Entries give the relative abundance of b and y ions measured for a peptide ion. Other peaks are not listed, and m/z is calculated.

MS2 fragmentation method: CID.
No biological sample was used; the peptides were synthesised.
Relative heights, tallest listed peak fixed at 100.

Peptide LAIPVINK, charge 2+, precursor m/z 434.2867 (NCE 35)
185.13 23 b2
285.68 2 y5++
298.21 30 b3
342.23 18 y6++
570.36 100 y5
683.45 28 y6
754.48 2 y7

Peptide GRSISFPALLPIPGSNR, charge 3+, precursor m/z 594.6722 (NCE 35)
265.64 8 y5++
370.71 34 y7++
427.25 6 y8++
433.22 2 y4
465.26 14 b9++
483.79 2 y9++
521.81 81 b10++
530.27 35 y5
567.84 2 y11++
570.33 4 b11++
626.87 26 b12++
643.35 2 y6
740.40 100 y7
741.43 46 y14++
816.44 2 b8
853.49 3 y8
929.52 10 b9
1042.60 16 b10
1252.74 2 b12

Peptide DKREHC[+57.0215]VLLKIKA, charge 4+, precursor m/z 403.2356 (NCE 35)
218.15 13 y2
229.17 3 y6+++
230.17 6 y4++
244.13 3 b2
265.14 10 b4++
276.13 19 b6+++
286.71 10 y5++
309.15 6 b7+++
315.54 10 y8+++
331.23 35 y3
333.67 16 b5++
343.25 6 y6++
346.84 19 b8+++
361.22 26 y9+++
384.54 26 b9+++
392.79 13 y7++
413.68 13 b6++
456.27 39 y11+++
459.33 52 y4
463.22 68 b7++
464.93 16 b11+++
472.80 35 y8++
498.97 26 y12+++
507.63 100 b12+++
519.76 71 b8++
529.27 10 b4
541.33 16 y9++
572.41 26 y5
576.30 68 b9++
640.35 16 b10++
685.50 6 y6
696.89 10 b11++

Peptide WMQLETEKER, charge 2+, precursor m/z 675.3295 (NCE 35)
304.16 8 y2
318.13 15 b2
331.68 8 y5++
432.26 25 y3
446.19 25 b3
452.74 2 y7++
516.77 45 y8++
523.75 5 b8++
559.27 12 b4
561.30 22 y4
582.29 55 y9++
588.27 2 b9++
662.35 58 y5
688.31 5 b5
789.36 5 b6
791.39 67 y6
904.47 100 y7
918.40 10 b7
1032.53 95 y8
1046.50 5 b8
1163.57 8 y9
1175.54 22 b9

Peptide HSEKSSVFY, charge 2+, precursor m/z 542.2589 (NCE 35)
182.08 20 y1
225.10 20 b2
329.15 100 y2
354.14 5 b3
378.19 10 b7++
451.72 60 b8++
482.24 15 b4
515.25 5 y4
569.27 10 b5
656.30 5 b6
730.38 10 y6
755.37 90 b7
859.42 30 y7
902.44 20 b8
946.45 45 y8

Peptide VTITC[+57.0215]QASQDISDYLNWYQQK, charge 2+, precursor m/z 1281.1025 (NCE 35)
403.23 5 y3
566.29 36 y4
575.29 1 b5
672.81 1 y10++
703.34 4 b6
729.36 2 y11++
752.37 24 y5
774.38 12 b7
786.87 2 y12++
850.90 1 y13++
861.41 2 b8
866.42 50 y6
929.93 3 y15++
979.50 36 y7
989.47 11 b9
993.96 2 y16++
1073.98 4 y17++
1104.50 16 b10
1124.50 12 y18++
1142.56 40 y8
1181.04 5 y19++
1217.58 42 b11
1231.57 8 y20++
1257.59 27 y9
1304.62 6 b12
1344.62 100 y10
1419.64 17 b13
1457.71 17 y11
1572.73 36 y12
1582.71 12 b14
1695.79 20 b15
1700.79 14 y13
1787.82 35 y14
1809.83 12 b16
1858.86 20 y15
1986.92 3 y16
1995.91 13 b17

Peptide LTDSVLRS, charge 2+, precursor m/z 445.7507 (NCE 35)
215.14 35 b2
262.15 13 y2
330.17 8 b3
338.68 3 y6++
375.24 49 y3
389.21 4 y7++
393.23 63 b7++
417.20 9 b4
474.30 11 y4
516.27 16 b5
561.34 17 y5
629.35 5 b6
676.36 100 y6
777.41 11 y7
785.45 4 b7

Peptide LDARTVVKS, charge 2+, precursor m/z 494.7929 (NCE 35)
216.64 14 y4++
229.12 5 b2
234.14 5 y2
279.16 1 b5++
300.16 1 b3
328.69 6 b6++
333.21 2 y3
378.22 7 b7++
380.74 100 y7++
432.28 2 y4
438.25 14 y8++
442.27 65 b8++
456.26 2 b4
557.30 1 b5
656.37 10 b6
689.43 3 y6
755.44 55 b7
760.47 8 y7
875.49 2 y8
883.54 26 b8

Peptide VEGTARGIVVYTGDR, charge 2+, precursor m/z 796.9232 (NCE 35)
448.22 2 y4
461.75 2 y8++
568.31 1 y10++
603.83 3 y11++
611.28 9 y5
614.33 6 b6
654.36 3 y12++
682.87 100 y13++
710.35 7 y6
747.39 2 y14++
784.43 2 b8
809.42 9 y7
883.50 6 b9
922.50 3 y8
979.52 21 y9
982.57 11 b10
1145.63 7 b11
1246.68 3 b12
1418.73 27 b14

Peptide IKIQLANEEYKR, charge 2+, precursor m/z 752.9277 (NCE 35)
242.19 10 b2
303.21 2 y2
355.27 15 b3
419.71 2 y6++
455.22 2 y7++
455.77 2 b8++
466.28 23 y3
483.33 6 b4
511.77 11 y8++
520.29 2 b9++
575.80 3 y9++
595.32 15 y4
596.41 26 b5
632.34 100 y10++
665.87 2 b11++
667.45 11 b6
696.39 44 y11++
724.36 12 y5
781.49 3 b7
838.41 34 y6
909.44 71 y7
910.54 40 b8
1022.53 54 y8
1039.58 13 b9
1150.59 49 y9
1202.64 4 b10
1263.67 40 y10
1330.74 14 b11

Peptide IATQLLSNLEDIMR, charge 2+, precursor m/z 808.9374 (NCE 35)
286.18 2 b3
306.16 2 y2
414.23 2 b4
419.24 2 y3
527.32 5 b5
534.27 5 y4
602.32 1 y10++
640.40 4 b6
663.31 7 y5
666.35 1 y11++
716.88 3 y12++
727.43 1 b7
752.40 4 y13++
776.40 100 y6
890.44 5 y7
954.56 3 b9
977.47 15 y8
1083.60 3 b10
1090.56 12 y9
1198.63 1 b11
1203.64 3 y10
1311.72 2 b12
1442.76 2 b13

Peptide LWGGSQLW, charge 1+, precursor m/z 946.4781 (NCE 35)
300.17 2 b2
318.18 2 y2
414.21 2 b4
446.24 3 y3
501.25 2 b5
533.27 2 y4
590.29 2 y5
629.30 28 b6
647.31 26 y6
742.39 100 b7
833.39 6 y7

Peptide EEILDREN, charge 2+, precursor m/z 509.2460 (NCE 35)
259.09 18 b2
372.18 28 b3
380.20 61 y6++
418.20 3 y3
443.22 22 b7++
444.72 4 y7++
485.26 12 b4
533.23 4 y4
600.29 2 b5
646.32 100 y5
756.39 6 b6
759.40 35 y6
885.43 9 b7
888.44 1 y7

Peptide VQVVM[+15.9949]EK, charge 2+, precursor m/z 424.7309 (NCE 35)
147.11 3 y1
228.13 43 b2
276.16 3 y2
327.20 13 b3
375.20 7 y6++
522.26 27 y4
573.31 2 b5
621.33 100 y5
702.35 2 b6
749.39 3 y6